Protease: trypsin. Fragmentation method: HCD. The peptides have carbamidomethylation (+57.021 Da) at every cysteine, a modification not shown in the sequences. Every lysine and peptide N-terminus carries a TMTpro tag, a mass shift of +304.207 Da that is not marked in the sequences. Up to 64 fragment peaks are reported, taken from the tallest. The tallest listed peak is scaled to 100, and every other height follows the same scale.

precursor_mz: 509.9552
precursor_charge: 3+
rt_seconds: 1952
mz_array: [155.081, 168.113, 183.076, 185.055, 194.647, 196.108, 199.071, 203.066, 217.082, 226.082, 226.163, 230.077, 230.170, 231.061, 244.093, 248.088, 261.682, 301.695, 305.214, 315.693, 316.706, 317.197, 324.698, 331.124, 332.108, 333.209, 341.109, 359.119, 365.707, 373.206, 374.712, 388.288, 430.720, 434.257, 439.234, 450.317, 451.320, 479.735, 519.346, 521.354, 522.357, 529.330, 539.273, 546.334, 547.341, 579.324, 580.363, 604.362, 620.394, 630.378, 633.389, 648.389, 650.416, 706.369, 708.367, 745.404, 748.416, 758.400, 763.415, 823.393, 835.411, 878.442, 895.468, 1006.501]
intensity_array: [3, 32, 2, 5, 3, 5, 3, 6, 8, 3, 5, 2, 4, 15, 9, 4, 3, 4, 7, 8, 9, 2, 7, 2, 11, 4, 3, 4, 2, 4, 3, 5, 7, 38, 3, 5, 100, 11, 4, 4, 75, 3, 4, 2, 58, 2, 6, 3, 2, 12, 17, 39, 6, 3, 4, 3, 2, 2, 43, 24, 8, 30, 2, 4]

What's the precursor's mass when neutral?
1526.844 Da, i.e. (m/z − 1.00728) × 3.

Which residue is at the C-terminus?
That is lysine (K).

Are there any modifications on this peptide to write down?
No, none.

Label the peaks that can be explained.
451.320: y1
226.163: y1++
522.357: y2
261.682: y2++
650.416: y3
434.257: b1
547.341: b2
648.389: b3
763.415: b4
878.442: b5
1006.501: b6
633.389: y3-NH3
317.197: y3-NH3++
748.416: y4-NH3
374.712: y4-NH3++
529.330: b2-H2O
630.378: b3-H2O
745.404: b4-H2O
519.346: a2
620.394: a3
199.071: int. TD-H2O
203.066: int. DD-CO
217.082: int. TD
231.061: int. DD
244.093: int. DQ
332.108: int. TDD
359.119: int. DDQ
305.214: tag ion

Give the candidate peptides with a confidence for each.
ELTDDQAK 99%